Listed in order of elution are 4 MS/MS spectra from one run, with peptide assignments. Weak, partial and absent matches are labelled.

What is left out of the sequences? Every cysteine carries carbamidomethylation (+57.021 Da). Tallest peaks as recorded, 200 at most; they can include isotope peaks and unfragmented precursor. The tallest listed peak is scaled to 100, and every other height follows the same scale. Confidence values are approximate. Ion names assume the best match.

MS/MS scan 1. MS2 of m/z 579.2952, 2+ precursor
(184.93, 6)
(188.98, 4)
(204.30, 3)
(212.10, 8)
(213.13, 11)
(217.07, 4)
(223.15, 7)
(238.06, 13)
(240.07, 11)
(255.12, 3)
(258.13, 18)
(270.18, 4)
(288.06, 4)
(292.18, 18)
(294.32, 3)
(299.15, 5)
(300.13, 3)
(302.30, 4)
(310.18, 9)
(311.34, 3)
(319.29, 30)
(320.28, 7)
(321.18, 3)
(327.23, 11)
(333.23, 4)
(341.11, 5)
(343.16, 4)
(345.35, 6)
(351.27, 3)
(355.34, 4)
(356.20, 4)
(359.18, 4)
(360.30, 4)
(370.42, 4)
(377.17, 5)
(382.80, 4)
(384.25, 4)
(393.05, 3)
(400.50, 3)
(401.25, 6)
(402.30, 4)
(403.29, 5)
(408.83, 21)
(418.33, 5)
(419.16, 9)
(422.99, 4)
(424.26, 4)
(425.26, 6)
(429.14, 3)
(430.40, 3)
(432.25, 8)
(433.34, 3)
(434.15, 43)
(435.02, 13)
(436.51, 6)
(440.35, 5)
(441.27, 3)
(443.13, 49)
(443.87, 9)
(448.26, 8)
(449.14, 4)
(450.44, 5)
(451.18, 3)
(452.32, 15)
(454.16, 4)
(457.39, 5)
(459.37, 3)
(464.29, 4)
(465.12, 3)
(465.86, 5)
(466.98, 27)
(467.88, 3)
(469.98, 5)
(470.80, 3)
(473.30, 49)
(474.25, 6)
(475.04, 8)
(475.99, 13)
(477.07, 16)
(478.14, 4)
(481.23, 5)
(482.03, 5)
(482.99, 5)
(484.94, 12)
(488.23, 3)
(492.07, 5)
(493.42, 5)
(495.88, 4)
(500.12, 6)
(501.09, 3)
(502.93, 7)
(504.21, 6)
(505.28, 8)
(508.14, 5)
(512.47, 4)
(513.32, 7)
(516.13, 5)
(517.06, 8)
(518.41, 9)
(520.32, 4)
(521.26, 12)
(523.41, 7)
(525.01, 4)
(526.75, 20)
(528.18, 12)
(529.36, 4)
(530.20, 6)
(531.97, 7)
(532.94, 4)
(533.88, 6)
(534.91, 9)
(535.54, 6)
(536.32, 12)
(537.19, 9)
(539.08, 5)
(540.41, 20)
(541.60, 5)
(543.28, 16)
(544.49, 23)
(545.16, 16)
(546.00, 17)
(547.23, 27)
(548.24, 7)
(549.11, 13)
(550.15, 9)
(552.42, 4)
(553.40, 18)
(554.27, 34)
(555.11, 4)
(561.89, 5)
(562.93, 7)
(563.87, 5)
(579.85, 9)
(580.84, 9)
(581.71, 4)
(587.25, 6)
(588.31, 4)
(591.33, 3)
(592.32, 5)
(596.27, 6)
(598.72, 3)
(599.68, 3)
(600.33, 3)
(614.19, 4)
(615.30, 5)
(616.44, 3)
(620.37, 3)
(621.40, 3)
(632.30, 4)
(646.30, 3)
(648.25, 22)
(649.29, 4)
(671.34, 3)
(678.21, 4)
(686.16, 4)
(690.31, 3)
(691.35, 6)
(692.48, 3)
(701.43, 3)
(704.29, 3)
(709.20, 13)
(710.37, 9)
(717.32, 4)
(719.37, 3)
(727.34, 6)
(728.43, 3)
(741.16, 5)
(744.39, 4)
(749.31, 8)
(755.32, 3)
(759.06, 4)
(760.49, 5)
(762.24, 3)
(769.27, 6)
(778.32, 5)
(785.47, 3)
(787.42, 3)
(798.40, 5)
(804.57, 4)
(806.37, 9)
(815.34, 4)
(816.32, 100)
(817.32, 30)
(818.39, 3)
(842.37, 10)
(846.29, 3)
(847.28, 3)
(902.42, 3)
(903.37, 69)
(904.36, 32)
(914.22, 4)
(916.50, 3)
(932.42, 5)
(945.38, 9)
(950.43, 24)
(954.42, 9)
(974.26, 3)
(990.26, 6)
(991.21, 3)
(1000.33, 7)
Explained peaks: no assignments
Candidates: no confident match

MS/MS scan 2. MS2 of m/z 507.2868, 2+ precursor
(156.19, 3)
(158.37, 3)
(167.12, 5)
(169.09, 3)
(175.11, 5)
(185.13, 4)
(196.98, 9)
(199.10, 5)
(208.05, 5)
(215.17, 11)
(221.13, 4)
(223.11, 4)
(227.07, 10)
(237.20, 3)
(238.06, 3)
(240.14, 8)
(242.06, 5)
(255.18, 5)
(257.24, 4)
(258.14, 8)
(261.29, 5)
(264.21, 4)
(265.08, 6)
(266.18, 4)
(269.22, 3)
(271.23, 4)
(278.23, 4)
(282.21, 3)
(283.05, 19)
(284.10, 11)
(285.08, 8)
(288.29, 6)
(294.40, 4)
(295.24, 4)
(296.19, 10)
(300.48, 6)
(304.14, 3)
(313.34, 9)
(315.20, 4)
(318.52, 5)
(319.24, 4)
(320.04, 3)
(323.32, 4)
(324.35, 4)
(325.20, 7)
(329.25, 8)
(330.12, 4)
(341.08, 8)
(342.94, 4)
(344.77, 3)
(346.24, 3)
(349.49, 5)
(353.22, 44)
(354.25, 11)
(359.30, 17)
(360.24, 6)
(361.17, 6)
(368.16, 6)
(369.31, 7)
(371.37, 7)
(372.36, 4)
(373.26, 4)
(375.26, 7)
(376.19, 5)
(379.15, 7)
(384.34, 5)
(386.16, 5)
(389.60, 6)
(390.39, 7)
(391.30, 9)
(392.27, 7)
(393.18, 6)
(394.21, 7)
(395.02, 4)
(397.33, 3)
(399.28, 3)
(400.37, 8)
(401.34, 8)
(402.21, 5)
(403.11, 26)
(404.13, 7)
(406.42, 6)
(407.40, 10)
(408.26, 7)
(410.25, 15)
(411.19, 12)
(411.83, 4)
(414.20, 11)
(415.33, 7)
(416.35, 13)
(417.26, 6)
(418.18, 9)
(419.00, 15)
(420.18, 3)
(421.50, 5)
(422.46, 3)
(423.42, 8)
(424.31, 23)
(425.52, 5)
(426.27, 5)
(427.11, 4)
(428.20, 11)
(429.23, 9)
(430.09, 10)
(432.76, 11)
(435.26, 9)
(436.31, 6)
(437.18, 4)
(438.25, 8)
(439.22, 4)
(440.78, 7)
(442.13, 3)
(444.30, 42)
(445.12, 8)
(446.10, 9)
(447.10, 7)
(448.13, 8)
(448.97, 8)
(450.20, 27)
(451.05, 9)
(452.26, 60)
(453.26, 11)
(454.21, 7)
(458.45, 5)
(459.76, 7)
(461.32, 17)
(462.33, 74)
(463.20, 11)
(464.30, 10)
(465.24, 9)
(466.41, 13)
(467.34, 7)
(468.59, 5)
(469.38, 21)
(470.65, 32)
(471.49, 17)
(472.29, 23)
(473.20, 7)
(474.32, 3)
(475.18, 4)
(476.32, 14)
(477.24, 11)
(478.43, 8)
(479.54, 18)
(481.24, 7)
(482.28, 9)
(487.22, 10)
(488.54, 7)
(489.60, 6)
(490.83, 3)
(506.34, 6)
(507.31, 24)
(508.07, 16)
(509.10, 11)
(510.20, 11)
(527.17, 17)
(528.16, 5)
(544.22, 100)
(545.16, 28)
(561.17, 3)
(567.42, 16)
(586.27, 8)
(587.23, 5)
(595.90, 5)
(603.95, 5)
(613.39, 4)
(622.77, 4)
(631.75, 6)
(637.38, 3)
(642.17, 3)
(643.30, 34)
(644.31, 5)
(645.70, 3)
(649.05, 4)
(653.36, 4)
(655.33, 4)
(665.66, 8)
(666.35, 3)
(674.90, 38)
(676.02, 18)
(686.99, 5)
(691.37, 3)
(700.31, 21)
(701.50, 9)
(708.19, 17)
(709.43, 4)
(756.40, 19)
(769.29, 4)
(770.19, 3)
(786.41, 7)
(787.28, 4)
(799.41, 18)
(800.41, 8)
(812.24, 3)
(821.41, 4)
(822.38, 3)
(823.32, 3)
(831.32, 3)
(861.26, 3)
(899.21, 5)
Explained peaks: 175.11 is y1 | 359.30 is y3 | 487.22 is y4 | 544.22 is y5 | 643.30 is y6 | 756.40 is y7 | 258.14 is b2 | 527.17 is b5 | 655.33 is b6 | 353.22 is b3-H2O | 452.26 is b4-H2O | 821.41 is b8-H2O | 354.25 is b3-H2O 13C | 360.24 is y3 13C | 453.26 is b4-H2O 13C | 528.16 is b5 13C | 545.16 is y5 13C | 644.31 is y6 13C
Candidates:
1) EQLVGQALR (prob. 0.90)

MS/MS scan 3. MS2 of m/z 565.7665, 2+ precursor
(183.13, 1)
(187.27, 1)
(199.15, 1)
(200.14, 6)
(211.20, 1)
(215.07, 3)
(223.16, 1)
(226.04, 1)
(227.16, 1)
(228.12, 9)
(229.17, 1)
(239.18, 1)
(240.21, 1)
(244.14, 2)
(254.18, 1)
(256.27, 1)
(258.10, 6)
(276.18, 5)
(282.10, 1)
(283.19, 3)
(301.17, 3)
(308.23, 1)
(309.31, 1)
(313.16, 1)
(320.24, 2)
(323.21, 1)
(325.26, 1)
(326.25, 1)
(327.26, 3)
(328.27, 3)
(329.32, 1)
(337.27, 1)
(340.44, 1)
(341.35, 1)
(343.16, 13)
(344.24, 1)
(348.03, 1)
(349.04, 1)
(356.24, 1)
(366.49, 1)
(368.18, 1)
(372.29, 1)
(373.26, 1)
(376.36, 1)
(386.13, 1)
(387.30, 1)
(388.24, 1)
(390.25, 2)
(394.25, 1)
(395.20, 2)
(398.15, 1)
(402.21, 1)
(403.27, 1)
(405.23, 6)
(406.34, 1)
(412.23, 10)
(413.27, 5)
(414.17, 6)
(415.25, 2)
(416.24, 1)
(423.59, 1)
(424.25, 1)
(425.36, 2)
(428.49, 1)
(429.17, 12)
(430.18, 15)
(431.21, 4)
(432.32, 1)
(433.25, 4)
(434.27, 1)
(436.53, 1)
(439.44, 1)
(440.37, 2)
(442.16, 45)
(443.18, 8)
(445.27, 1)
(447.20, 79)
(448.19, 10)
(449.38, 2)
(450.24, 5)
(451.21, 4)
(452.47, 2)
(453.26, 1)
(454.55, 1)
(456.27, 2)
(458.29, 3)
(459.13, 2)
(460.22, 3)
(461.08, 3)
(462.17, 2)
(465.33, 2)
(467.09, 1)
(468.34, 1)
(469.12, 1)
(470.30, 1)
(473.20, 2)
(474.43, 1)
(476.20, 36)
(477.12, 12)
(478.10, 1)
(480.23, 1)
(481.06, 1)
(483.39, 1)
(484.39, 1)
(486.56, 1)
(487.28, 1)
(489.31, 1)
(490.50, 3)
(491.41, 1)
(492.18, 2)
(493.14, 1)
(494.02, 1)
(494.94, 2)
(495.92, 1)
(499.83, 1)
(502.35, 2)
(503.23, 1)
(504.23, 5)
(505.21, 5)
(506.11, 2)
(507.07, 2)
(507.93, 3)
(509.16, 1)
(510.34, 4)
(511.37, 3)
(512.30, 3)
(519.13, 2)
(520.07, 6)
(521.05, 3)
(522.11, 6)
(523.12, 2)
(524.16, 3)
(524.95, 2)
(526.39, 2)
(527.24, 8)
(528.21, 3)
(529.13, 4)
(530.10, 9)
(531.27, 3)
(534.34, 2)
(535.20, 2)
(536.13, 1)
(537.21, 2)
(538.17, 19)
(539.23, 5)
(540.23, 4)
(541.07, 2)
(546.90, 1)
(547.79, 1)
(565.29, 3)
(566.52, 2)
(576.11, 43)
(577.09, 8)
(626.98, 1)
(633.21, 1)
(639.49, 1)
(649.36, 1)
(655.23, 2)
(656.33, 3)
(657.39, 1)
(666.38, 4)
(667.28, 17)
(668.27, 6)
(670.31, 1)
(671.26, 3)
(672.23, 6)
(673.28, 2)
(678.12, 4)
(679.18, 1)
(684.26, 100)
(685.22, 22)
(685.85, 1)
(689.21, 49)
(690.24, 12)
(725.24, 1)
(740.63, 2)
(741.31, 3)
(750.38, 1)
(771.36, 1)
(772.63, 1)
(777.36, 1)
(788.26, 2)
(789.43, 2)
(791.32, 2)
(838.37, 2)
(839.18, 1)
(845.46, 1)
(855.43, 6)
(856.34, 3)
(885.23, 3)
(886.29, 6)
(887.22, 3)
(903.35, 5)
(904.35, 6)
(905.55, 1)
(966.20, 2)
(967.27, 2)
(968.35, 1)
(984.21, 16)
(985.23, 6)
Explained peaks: no assignments
Candidates: unassigned

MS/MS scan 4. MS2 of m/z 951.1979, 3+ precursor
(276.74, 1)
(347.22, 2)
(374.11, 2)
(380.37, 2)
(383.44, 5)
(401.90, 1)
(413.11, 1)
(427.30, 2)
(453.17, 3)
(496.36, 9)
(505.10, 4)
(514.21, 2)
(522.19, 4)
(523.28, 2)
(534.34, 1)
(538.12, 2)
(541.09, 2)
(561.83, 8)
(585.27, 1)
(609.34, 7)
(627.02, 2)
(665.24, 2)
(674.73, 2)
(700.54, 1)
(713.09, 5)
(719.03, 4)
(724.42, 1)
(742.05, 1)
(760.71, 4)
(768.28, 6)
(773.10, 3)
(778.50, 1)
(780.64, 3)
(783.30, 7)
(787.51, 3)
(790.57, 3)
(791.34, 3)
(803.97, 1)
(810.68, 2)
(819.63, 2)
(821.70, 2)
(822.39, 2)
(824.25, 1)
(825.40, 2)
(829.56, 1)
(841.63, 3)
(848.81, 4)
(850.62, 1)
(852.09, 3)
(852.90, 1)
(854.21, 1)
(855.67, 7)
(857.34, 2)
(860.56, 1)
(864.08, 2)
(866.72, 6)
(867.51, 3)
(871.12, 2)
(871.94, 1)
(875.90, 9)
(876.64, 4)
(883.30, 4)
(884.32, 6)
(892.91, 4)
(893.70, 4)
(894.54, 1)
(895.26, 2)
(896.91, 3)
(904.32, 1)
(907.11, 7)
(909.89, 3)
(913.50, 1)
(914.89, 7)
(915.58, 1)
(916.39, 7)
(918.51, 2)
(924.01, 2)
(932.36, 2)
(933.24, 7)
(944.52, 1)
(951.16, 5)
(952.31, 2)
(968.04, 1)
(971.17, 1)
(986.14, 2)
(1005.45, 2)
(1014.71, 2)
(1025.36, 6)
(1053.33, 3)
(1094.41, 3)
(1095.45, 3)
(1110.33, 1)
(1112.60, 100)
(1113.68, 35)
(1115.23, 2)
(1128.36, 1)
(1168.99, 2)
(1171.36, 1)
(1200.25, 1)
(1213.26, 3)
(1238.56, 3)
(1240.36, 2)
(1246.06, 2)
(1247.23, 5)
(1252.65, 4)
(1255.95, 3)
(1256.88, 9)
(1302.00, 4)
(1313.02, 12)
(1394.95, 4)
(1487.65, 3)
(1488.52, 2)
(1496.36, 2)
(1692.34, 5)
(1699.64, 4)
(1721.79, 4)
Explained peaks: no assignments
Candidates: no reliable match

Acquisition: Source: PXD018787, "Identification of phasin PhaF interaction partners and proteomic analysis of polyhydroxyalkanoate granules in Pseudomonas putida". The sample material stems from Pseudomonas putida KT2440. Sample conditions: strain: KT2440; material: PHA granules; medium: M63 nitrogen-limited minimal medium with 15 mM sodium octanoate; time: 24 hours; extract: glycerol gradient granule isolation. Proteolytic enzyme: trypsin. Acquisition: CID on LTQ Orbitrap Velos. Fragment masses are of low resolution, good to about 0.5 m/z.